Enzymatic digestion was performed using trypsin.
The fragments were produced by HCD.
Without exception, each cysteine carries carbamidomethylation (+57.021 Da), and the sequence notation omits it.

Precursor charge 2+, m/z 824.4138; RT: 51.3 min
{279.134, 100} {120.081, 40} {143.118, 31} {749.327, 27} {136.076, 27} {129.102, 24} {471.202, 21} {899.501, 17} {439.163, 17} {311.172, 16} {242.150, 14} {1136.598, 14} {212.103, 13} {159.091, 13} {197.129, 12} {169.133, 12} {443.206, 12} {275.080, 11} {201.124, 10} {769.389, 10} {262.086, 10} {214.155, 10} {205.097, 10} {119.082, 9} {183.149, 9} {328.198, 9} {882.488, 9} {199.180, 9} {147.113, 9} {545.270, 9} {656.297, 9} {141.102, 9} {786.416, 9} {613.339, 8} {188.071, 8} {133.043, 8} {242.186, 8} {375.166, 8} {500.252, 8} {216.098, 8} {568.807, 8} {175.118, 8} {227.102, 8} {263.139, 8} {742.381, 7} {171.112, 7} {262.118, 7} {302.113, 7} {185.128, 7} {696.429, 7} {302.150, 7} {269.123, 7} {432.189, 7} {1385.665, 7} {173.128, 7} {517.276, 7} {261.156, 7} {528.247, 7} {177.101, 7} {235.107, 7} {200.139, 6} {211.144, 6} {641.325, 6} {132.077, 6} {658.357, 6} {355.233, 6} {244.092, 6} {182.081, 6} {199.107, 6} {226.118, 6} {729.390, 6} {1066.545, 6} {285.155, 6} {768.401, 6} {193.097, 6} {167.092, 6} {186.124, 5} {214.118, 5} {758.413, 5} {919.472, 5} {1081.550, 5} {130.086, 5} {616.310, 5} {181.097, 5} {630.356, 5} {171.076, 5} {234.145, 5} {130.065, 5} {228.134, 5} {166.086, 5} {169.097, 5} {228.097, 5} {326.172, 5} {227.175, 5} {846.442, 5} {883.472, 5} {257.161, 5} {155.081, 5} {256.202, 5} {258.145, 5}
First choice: LGPNYLQIPVNCPY
Estimated confidence: very strong
Modified residues: only the fixed ones | Chemical formula: C76H114N18O21S | Theoretical neutral mass: 1646.8127 Da | Precursor error: +0.2 ppm | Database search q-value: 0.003 | Residues whose order the peaks leave open: L1-G2, P3-Y5, P9-N11
Interpreted peaks: 133.043 (Imm-C(cam)) | 136.076 (Imm-Y) | 143.118 (a2) | 171.112 (b2) | 182.081 (y1) | 269.123 (internal GPN) | 279.134 (y2) | 311.172 (internal PVN) | 355.233 (internal LQI) | 375.166 (internal PNY) | 432.189 (internal GPNY) | 439.163 (y3) | 471.202 (internal PVNC) | 517.276 (a5) | 528.247 (b5-NH3) | 545.270 (b5) | 616.310 (internal PNYLQ) | 630.356 (a6) | 641.325 (b6-NH3) | 658.357 (b6) | 729.390 (internal PNYLQI) | 749.327 (y6) | 758.413 (a7) | 768.401 (b7-H2O) | 769.389 (b7-NH3) | 786.416 (b7) | 899.501 (b8)